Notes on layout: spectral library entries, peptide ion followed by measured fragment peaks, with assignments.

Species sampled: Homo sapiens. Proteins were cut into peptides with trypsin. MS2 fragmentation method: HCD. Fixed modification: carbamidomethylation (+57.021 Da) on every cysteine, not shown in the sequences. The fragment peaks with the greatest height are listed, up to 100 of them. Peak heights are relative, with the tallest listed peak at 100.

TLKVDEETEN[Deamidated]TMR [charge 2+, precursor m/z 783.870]
101.071 2
102.055 4 <Imm-E>
110.072 14
120.081 8
129.102 100
130.087 5
136.076 21
137.117 4
138.055 2
143.118 4
147.113 11
155.127 4
175.119 14 <y1>
178.053 6
185.092 2
187.144 29 <a2>
200.104 2
201.123 6
203.103 4 <int. ET-CO>
213.088 3 <int. ET-H2O>
215.139 12 <b2>
216.063 2
221.092 2
231.098 3 <int. ET>
233.166 5
234.145 3
239.114 2
242.187 5 <int. LK>
246.182 5
249.099 5
249.161 7
262.151 2
267.108 13
277.154 2
283.143 5
307.144 5
310.177 2
338.183 6
343.235 10 <b3>
380.193 3
390.183 8 <y3-NH3>
407.208 42 <y3>
407.260 2
424.292 5 <b4-H2O>
442.303 33 <b4>
501.255 4
505.206 6 <y4-NH3>
522.232 12 <y4>
523.245 2
557.326 5 <b5>
562.210 4
571.280 2
576.247 5
583.275 2
601.281 2
621.298 2
651.282 5 <y5>
668.298 2 <y11-NH3 2+>
676.803 58 <y11 2+>
684.396 9
686.380 2
693.343 2
698.845 6
700.999 5
701.334 9
701.668 2
707.294 7
708.288 5
718.430 4
733.347 7 <y12 2+>
752.325 12 <y6>
761.856 2
762.356 2
766.358 2
774.871 11 <parent-H2O 2+>
775.849 6
778.368 3
804.357 7
815.415 2 <b7>
881.368 14 <y7>
893.350 5
895.928 5
934.406 2
946.402 5
1010.409 16 <y8>
1011.400 9
1012.419 2
1056.430 5
1058.433 5
1062.465 3
1064.515 10
1110.449 2
1125.436 62 <y9>
1160.545 6
1224.505 63 <y10>
1286.510 7
1299.569 8
1320.498 3
1352.604 16 <y11>
1428.605 2
Confidence: confident

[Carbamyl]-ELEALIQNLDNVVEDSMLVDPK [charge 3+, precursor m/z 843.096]
102.056 31 <Imm-E>
104.053 13 <Imm-M>
109.102 9
109.545 8
110.071 7
120.081 18
129.102 15 <y1-H2O>
130.508 7
136.076 41
147.113 28 <y1>
173.057 67 <b1>
183.147 7
187.145 7
201.087 9 <int. EA>
201.123 8
202.973 7
215.140 29 <int. LE-CO>
226.155 10 <y2-H2O>
242.151 11 <int. IQ>
243.134 12 <int. LE>
244.165 100 <y2>
286.140 42 <b2>
314.171 11 <int. LEA>
359.191 29 <y3>
415.181 61 <b3>
458.262 8 <y4>
476.969 7
486.221 75 <b4>
599.306 53 <b5>
656.456 11
712.376 10
761.093 9
803.420 13
904.450 11 <y8>
905.439 11
988.186 9
1033.488 41 <y9>
1103.493 10
1132.556 51 <y10>
1133.540 32
1591.625 11
1619.761 11
2229.629 11
Confidence: confident

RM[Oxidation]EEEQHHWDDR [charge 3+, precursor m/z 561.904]
101.071 2 <Imm-Q>
102.056 7 <Imm-E>
107.631 2
110.072 39 <Imm-H>
120.081 2
128.070 2
129.102 7
135.089 3
136.062 3
136.076 3
137.103 3
137.116 4
147.113 4
155.127 4
161.171 2
175.119 13 <y1>
185.127 3
195.088 3
216.099 3
227.139 2
237.124 2
239.113 2
251.636 2
252.179 2
264.145 2
284.171 2
290.147 23 <y2>
339.826 7
364.660 10 <y5 2+>
385.814 2
393.801 4
403.825 3
405.174 4 <y3>
411.760 4
411.811 100
422.697 2
429.767 26
429.822 63
433.189 3 <b3>
446.696 3
447.780 12
467.970 2
479.799 12
485.787 2
497.728 2
497.809 16
501.229 4
515.707 2
534.898 2
535.227 3
540.567 20 <parent-CH4SO 3+>
540.903 33 <parent-CH4SO 3+ isotope>
543.817 2
544.804 3
553.752 2
559.240 3
591.250 11 <y4>
627.274 3 <b5-CH4SO>
665.782 9
697.780 3 <b10 2+>
724.810 2
728.308 11 <y5>
755.324 8
819.330 3 <b6>
864.404 2
892.383 10
956.384 4 <b7>
1122.447 3
Confidence: confident